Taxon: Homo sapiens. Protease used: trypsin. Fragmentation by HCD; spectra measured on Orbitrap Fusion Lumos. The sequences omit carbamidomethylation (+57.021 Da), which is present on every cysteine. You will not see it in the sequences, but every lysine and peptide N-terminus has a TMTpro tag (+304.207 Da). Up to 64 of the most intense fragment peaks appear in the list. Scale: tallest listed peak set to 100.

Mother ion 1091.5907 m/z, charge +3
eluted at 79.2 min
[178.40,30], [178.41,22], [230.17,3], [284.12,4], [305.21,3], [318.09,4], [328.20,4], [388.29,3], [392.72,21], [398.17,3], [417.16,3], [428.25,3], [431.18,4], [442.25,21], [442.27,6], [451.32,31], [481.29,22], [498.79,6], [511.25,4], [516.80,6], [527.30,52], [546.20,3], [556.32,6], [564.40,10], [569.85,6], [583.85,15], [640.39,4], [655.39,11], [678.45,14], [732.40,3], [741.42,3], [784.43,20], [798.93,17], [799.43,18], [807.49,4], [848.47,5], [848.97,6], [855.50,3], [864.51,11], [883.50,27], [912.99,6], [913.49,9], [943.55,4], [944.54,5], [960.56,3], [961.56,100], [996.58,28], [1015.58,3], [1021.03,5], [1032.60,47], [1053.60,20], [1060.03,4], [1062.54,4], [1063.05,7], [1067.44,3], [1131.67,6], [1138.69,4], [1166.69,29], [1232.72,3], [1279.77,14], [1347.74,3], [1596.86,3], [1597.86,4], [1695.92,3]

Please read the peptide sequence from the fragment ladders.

The 3+ precursor at m/z 1091.5907 corresponds to a neutral mass of 3271.750 Da.

y fragments, read from the C-terminus, starting with one water and one proton (19.018):
y1 451.32: +432.30 = K(+304.21)
y2 564.40: +113.08 = L/I
y3 678.45: +114.05 = N
y4 807.49: +129.04 = E
y5 864.51: +57.02 = G
y6 961.56: +97.05 = P
y7 1032.60: +71.04 = A
y8 1131.67: +99.07 = V
y9 1232.72: +101.05 = T
y10 1347.74: +115.02 = D
Remaining mass between the last y ion and MH+: 1925.02 = a gap, left open

The b ladder begins at 1.007 (a proton) and is read from the N-terminus:
b1 442.27: +441.26 = H with the terminal +304.21
b2 556.32: +114.05 = N
b3 655.39: +99.07 = V
b4 784.43: +129.04 = E
b5 883.50: +99.07 = V
b6 996.58: +113.08 = L/I
b7 1053.60: +57.02 = G
b8 1166.69: +113.09 = L/I
b9 1279.77: +113.08 = L/I
b? 1596.86: +317.09 = a gap, left open
b? 1695.92: +99.06 = V

Between the cleavages of b 1695.92 and y 1347.74, by the precursor mass: 230.10 = a gap (could be E + T, or M + V, in either order)

What the steps support is HNVEVLGLL[gap 317.09]V[gap 230.10]DTVAPGENLK; they leave the rest open. L stands for leucine or isoleucine, which have the same mass.

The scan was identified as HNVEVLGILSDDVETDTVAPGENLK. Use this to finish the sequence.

317.09 = SDD (calculated 317.086)
230.10 = ET (calculated 230.090)
Peptide mass: 3271.743 Da (calculated).

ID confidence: 0.99
Ions assigned:
284.12  int(PGE)
305.21  whole tag
318.09  int(SDD)
328.20  b3^2
392.72  b4^2
398.17  int(PGEN)
417.16  int(SDDV)
431.18  int(LSDD)
442.25  b5^2
442.27  b1
451.32  y1
481.29  y6^2
498.79  b6^2
511.25  int(PGENL)
516.80  y7^2
527.30  b7^2
556.32  b2
564.40  y2
583.85  b8^2
640.39  b9^2
655.39  b3
678.45  y3
741.42  b11^2
784.43  b4
798.93  b12^2
799.43  b12^2 M+1
807.49  y4
848.47  b13^2
848.97  b13^2 M+1
855.50  a5
864.51  y5
883.50  b5
912.99  b14^2
913.49  b14^2 M+1
943.55  y6-H2O
944.54  y6-NH3
961.56  y6
996.58  b6
1015.58  y7-NH3
1021.03  b16^2
1032.60  y7
1053.60  b7
1062.54  b17-H2O^2
1063.05  b17-NH3^2
1131.67  y8
1138.69  a8
1166.69  b8
1232.72  y9
1279.77  b9
1347.74  y10
1596.86  b12
1597.86  b12 M+1
1695.92  b13